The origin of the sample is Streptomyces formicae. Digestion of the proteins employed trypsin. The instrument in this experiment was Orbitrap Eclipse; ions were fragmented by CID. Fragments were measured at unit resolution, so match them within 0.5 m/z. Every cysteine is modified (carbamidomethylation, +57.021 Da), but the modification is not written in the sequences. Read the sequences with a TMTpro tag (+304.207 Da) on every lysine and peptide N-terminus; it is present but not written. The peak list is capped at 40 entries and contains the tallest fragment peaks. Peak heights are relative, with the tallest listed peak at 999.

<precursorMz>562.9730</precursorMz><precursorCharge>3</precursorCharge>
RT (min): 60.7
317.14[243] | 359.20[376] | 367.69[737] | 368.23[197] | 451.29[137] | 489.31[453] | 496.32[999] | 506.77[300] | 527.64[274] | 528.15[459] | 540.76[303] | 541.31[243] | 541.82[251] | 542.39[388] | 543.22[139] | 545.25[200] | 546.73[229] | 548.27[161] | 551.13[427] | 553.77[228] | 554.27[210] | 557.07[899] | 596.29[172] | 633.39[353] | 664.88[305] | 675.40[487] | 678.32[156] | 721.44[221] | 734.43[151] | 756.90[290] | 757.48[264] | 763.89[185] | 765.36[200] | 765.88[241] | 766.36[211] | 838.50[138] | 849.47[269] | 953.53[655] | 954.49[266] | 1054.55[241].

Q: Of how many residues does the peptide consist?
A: 11 residues.

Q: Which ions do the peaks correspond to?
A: y_4 at 496.32 | precursor-18^3+ at 557.07 | y_6^2+ at 367.69 | b_5 at 953.53 | b_3 at 675.40 | b_6^2+ at 528.15 | b_2 at 489.31 | y_3 at 359.20 | y_5 at 633.39 | b_8^2+ at 664.88 | y_8^2+ at 506.77 | b_10^2+ at 756.90 | y_7 at 849.47 | b_5 13C at 954.49 | y_5^2+ at 317.14 | b_6 at 1054.55 | b_9^2+ at 721.44 | b_7^2+ at 596.29 | y_6 at 734.43 | b_4 at 838.50

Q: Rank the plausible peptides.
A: IAWYDTHHLAR
Confidence: very high, 99%